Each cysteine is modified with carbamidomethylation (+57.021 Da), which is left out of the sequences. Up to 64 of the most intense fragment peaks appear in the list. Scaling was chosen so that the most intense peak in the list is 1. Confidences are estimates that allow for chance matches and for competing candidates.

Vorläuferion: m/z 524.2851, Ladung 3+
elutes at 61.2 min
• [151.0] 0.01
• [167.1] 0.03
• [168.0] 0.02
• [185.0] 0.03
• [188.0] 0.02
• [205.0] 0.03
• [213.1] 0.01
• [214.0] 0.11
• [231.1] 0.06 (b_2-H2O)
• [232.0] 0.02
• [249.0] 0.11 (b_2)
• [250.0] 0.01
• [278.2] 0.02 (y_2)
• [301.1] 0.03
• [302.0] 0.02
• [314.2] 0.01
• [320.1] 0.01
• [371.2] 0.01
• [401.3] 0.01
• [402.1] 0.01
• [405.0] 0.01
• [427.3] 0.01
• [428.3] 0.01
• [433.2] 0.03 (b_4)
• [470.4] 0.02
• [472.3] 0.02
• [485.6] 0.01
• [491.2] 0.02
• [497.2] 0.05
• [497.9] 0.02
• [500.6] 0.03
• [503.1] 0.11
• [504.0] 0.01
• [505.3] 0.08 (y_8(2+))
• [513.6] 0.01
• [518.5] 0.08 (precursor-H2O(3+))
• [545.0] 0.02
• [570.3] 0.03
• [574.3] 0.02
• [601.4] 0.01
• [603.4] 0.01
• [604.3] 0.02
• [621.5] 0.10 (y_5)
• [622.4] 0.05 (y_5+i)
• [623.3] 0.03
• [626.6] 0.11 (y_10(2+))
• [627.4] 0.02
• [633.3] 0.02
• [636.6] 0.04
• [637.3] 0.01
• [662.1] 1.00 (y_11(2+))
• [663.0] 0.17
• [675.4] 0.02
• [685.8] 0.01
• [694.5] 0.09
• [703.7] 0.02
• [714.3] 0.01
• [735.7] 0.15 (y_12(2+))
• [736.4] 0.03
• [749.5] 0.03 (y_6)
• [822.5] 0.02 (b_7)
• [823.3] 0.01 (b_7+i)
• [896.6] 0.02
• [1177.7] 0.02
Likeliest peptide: TM[Oxidation]ALELFKPFVMK (99%)
Formula: C74H119N15O18S2
Intensity explained: 57%
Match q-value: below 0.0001
Protein: DNA-directed RNA polymerase subunit beta' (rpoC, A0A9X5LVD1)
Organism: Cutibacterium granulosum
Neutral mass: 1569.833 Da

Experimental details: The sample analysed here came from Cutibacterium granulosum DSM 20700. Protease: trypsin. Instrument = Orbitrap Fusion Lumos; fragmentation = CID. Fragment tolerance: 0.5 m/z.